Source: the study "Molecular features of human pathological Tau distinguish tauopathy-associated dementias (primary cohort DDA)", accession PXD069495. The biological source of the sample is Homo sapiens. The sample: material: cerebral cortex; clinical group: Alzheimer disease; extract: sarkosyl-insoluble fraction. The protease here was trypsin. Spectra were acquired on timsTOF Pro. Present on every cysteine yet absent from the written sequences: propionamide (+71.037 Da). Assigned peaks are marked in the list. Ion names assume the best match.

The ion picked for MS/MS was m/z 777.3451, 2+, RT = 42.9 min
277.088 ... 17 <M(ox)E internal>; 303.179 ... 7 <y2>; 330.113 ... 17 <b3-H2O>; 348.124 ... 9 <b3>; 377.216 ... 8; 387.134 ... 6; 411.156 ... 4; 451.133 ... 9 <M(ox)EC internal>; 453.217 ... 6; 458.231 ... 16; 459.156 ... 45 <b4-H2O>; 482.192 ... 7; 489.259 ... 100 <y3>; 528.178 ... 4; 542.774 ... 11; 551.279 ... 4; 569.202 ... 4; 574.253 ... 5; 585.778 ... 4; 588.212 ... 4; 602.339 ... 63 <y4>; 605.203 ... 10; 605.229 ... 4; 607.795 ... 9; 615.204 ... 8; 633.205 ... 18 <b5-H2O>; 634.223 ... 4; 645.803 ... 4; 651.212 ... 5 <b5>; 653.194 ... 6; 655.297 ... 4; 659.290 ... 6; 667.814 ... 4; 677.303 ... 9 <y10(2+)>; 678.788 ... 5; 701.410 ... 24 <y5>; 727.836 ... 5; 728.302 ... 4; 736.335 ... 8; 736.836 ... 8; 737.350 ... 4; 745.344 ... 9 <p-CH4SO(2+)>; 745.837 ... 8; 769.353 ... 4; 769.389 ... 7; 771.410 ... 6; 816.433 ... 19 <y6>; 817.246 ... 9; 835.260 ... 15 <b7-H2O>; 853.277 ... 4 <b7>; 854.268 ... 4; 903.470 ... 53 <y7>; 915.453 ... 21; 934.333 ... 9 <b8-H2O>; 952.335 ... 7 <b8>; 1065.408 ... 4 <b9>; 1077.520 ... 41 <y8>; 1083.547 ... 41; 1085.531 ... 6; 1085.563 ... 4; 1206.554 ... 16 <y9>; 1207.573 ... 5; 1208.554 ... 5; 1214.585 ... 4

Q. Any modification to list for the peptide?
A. Yes, this peptide carries oxidation on M3.

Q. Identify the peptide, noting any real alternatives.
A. EAM(ox)ECSDVIWQR - near certain, 99%

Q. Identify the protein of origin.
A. LanC-like protein 2 (LANCL2, Q9NS86), residues 346 to 357.

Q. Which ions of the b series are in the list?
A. b3, b5, b7, b8 and b9.

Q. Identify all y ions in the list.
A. y2, y3, y4, y5, y6, y7, y8, y9 and y10.

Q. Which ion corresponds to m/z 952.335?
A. The peak at m/z 952.335 is assigned to b8, which represents the first 8 residues (EAMECSDV), charge 1+.